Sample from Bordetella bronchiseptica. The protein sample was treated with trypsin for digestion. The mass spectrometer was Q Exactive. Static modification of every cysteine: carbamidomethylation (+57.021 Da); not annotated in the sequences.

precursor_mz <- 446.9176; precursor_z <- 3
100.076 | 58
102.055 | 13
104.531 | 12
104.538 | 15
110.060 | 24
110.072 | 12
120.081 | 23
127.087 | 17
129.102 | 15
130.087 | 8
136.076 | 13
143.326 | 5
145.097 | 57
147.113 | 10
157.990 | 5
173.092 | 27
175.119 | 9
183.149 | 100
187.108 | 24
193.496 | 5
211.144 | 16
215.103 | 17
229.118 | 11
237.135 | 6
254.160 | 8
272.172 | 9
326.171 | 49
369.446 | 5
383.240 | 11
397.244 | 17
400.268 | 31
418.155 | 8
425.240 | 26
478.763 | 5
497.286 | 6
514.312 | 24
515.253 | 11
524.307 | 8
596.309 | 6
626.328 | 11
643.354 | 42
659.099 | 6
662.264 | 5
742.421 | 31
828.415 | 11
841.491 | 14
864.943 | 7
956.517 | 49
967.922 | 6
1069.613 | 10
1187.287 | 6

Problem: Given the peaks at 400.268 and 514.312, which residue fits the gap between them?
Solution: Gap of 114.044 observed, consistent with residue mass 114.043 for asparagine (N).

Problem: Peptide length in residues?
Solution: The peptide is 12 residues long.

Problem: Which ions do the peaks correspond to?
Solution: 145.097 -> a2, 326.171 -> PID internal, 956.517 -> y8, 643.354 -> y5, 400.268 -> y3, 742.421 -> y6, 173.092 -> b2, 425.240 -> PIDV internal, 514.312 -> y4, 129.102 -> y1-H2O, 841.491 -> y7, 102.055 -> imm(E), 383.240 -> y3-NH3, 626.328 -> y5-NH3, 147.113 -> y1, 130.087 -> y1-NH3, 524.307 -> PIDVV internal, 497.286 -> y4-NH3, 478.763 -> y8²⁺

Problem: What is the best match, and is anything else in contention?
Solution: ATPIDVVENPRK, almost certain, 99%

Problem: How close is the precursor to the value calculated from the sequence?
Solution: Calculation gives m/z 446.9174, hence an error of +0.5 ppm.

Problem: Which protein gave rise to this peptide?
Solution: Lipoprotein (L490_3984, A0ABR4RAB7), residues 161 to 172.

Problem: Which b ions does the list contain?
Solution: b2.

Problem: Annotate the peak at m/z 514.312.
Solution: The ion observed at m/z 514.312 is y4. It represents the last 4 residues (NPRK), charge 1+.